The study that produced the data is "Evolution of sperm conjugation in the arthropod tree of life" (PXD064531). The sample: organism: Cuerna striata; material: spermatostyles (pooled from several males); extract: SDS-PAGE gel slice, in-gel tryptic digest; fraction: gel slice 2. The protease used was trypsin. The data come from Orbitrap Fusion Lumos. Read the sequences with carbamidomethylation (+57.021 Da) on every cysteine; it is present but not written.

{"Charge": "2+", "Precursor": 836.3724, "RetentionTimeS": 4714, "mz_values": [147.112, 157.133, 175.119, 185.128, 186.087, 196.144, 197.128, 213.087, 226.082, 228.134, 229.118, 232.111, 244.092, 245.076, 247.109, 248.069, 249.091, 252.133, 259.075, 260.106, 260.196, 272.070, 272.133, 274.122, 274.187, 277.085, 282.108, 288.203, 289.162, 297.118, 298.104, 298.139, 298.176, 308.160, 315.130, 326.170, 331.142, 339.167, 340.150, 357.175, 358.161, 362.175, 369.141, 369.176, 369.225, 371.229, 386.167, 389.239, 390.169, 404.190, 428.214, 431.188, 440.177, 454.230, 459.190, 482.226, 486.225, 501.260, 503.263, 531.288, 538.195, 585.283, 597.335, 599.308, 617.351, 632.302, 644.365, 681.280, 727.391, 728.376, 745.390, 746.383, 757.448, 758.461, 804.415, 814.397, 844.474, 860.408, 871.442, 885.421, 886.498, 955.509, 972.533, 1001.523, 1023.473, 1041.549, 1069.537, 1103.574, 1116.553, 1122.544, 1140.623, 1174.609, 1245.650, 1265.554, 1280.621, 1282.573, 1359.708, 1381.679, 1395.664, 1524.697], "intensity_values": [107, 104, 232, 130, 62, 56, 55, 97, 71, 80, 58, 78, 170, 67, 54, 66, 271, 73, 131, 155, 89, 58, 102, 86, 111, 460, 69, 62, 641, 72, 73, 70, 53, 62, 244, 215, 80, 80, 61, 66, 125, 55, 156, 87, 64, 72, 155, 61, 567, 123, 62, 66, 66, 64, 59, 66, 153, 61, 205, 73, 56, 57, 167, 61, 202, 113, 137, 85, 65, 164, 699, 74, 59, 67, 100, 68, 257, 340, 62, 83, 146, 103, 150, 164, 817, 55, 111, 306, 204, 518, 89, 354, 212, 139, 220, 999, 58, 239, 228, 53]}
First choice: M(ox)EICVYDLEVDNR 99%
PTMs: oxidation on M1
Precursor error: +1.3 ppm
Explained intensity: 51%
Bond coverage: 12 of 12
Observed mass: 1670.730 Da
Stretches of unproven order: none
What each peak is:
y1: 175.119
y2: 289.162
y3: 404.190
y4: 503.263
y5: 632.302
y6: 745.390
y7: 860.408
y8: 1023.473
y9: 1122.544
y10: 1282.573
y11: 1395.664
y12: 1524.697
b2: 277.085
b3: 390.169
y2-NH3: 272.133
y4-NH3: 486.225
y10-NH3: 1265.554
b2-CH4SO: 213.087
b2-H2O: 259.075
b3-CH4SO: 326.170
a2: 249.091
a3: 362.175
internal DL: 229.118
internal CV-CO: 232.111
internal CV: 260.106
internal IC: 274.122
internal DLE-H2O: 340.150
internal DLE: 358.161
internal CVYD: 538.195
Likely also present: LANEAAMQVQLDELK (2+, m/z 836.93): y1 147.112, b2 185.128, y2 260.196, y3 389.239, b4 428.214, y5 617.351, y7 844.474, y8 972.533, y9 1103.574, y10 1174.609, y11 1245.650